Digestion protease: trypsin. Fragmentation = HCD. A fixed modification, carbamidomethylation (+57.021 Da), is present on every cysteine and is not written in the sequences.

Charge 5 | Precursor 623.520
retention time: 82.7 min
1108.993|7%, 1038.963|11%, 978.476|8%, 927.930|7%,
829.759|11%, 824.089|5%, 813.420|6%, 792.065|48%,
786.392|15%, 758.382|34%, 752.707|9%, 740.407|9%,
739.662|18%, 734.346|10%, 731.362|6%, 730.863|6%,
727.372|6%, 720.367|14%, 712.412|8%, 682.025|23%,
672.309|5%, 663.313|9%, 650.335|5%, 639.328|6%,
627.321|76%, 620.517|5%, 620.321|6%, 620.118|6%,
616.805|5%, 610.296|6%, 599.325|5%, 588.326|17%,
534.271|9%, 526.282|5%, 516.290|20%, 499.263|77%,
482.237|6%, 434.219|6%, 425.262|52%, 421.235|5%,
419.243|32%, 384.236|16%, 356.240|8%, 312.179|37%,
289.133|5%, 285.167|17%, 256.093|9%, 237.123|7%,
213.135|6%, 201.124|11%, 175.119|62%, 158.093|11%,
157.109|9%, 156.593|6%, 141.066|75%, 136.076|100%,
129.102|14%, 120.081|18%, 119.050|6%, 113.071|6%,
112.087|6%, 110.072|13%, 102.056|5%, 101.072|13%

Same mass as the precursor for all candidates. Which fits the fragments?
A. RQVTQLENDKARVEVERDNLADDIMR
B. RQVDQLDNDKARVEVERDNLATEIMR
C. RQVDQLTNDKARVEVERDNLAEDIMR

The answer is RQVDQLTNDKARVEVERDNLAEDIMR, option C. Matched b and y ions by option: 5 for A, 10 for B and 19 for C.

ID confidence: 0.99
Ion assignments: imm Q (101.072), imm E (102.056), imm R-NH3 (112.087), y1-H2O (157.109), y1-NH3 (158.093), y1 (175.119), b2 (285.167), y2-NH3 (289.133), a3 (356.240), b3 (384.236), y3 (419.243), b7++ (421.235), b4-NH3 (482.237), b4 (499.263), y4 (534.271), a5 (599.325), b5-NH3 (610.296), y10++ (616.805), parent-NH3^5 (620.118), parent-NH3^5 13C (620.321), parent-NH3^5 13C2 (620.517), b5 (627.321), y16+++ (639.328), y5 (663.313), y17+++ (682.025), a6 (712.412), y18+++ (720.367), y12++ (730.863), y12++ 13C (731.362), y6 (734.346), b6 (740.407), y19+++ (758.382), y20+++ (792.065), y21+++ (829.759)